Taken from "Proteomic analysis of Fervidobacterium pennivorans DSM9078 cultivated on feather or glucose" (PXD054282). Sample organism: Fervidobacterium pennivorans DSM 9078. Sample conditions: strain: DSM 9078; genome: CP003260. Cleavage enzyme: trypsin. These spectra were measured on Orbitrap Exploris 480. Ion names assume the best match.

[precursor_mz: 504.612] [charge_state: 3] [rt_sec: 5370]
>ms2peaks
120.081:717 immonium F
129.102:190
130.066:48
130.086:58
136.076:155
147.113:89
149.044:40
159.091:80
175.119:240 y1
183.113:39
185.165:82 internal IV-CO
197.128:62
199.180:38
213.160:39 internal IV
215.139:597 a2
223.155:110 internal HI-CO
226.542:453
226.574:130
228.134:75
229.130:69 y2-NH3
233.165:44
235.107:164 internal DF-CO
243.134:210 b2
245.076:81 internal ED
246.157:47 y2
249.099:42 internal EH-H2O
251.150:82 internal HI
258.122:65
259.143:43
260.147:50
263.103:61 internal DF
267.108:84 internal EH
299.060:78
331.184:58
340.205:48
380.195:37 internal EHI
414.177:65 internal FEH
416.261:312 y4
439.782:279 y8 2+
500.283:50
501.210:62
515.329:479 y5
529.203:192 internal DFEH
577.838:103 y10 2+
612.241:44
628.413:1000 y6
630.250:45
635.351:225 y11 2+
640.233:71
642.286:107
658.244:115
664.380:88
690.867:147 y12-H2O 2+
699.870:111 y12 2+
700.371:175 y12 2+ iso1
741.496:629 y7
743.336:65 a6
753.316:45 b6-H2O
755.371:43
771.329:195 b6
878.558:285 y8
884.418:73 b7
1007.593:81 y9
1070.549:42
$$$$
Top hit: LEDFEHIIVGLAR
Confidence: near certain
Explained intensity: 74%
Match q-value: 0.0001
From protein: Orotidine 5'-phosphate decarboxylase (Ferpe_0841, H9UBR4)
Taxon: Fervidobacterium pennivorans
Residues whose order the peaks leave open: G10-L11